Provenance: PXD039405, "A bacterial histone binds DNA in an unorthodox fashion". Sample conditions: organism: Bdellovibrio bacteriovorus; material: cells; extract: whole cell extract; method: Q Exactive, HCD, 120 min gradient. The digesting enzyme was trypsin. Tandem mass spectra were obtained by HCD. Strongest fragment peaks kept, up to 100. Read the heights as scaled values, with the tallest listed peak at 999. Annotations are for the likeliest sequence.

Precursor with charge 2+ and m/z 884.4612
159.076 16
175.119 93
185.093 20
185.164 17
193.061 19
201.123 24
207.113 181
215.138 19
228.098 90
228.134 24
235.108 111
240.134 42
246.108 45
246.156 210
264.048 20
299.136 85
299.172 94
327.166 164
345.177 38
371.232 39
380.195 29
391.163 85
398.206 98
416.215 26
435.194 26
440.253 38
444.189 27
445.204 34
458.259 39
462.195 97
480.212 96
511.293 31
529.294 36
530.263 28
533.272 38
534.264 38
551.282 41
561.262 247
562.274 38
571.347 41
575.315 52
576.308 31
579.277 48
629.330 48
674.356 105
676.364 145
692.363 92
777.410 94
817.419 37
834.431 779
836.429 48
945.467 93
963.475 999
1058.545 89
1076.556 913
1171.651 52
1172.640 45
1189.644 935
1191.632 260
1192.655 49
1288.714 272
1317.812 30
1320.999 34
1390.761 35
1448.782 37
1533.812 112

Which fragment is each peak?
159.08,GT internal
175.12,y1+
201.12,TV internal
207.11,a2+
215.14,TL internal
228.10,SGT-H2O internal
235.11,b2+
246.11,SGT internal
246.16,y2+
345.18,SGTV internal
445.20,y4-NH3+
462.20,b5-H2O+
480.21,b5+
551.28,a6+
561.26,b6-H2O+
575.32,y5+
579.28,b6+
674.36,b7-H2O+
676.36,y6+
692.36,b7+
777.41,y7+
834.43,y8+
945.47,y9-H2O+
963.48,y9+
1058.55,y10-H2O+
1076.56,y10+
1189.64,y11+
1288.71,y12+
1533.81,y15+

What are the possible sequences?
AYSGTVLIEGTTLSEAR (99%)

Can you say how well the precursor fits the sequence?
By calculation the m/z is 884.4598, which means an error of +1.6 ppm.

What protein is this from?
DUF1343 domain-containing protein (B9G79_17535, A0A1Z3NCQ0, Bdellovibrio bacteriovorus), residues 230 to 246 (shared; other genes: 2).

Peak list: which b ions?
b2, b5, b6 and b7.